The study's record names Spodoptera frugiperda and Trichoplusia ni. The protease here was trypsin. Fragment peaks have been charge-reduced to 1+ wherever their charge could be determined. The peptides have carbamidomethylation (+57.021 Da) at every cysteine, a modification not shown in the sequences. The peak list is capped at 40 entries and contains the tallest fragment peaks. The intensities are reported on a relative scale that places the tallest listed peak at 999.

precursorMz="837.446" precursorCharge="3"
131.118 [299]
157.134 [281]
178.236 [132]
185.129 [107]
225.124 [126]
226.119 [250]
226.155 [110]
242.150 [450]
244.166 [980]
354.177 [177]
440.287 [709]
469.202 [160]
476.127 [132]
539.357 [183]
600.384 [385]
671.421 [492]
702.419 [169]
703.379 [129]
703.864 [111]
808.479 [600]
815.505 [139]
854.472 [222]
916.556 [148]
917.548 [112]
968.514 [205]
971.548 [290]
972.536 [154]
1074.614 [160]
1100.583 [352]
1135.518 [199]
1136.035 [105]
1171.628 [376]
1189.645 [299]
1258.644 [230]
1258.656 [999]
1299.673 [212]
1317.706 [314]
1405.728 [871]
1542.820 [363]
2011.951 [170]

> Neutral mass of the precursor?
2509.316 Da; that is (m/z − 1.00728) times 3.

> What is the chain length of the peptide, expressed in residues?
The peptide has 24 residues.

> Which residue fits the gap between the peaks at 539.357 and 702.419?
The distance between the peaks is 163.062, which fits the residue mass of tyrosine (Y), 163.063.

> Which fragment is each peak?
ion	m/z
y(2) +PK	244.166
y(4) +PV	440.287
y(5) +V	539.357
y(6) +Y	702.419
y(7) +L	815.505
y(8) +T	916.556
y(10) +GT	1074.614
y(11) +D	1189.645
y(12) +Q	1317.706
y(14) +PQ	1542.820
b(2) +AI	185.129
b(9)	854.472
b(10) +N	968.514
y(2)-H2O	226.155
y(11)-H2O	1171.628
a(2)	157.134
internal-PQ	226.119
internal-IQ	242.150
internal-PQQ	354.177
internal-PQQD	469.202

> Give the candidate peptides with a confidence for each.
AIQGSGLNLNPQQDGTTLYVPVPK, probability 99%

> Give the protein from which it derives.
Ribosome-recycling factor, mitochondrial (LOC113495575, A0A7E5VPD5, Trichoplusia ni), residues 154 to 177.

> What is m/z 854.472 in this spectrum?
The ion b(9) gives the peak at m/z 854.472; it corresponds to the first 9 residues (AIQGSGLNL), charge 1+.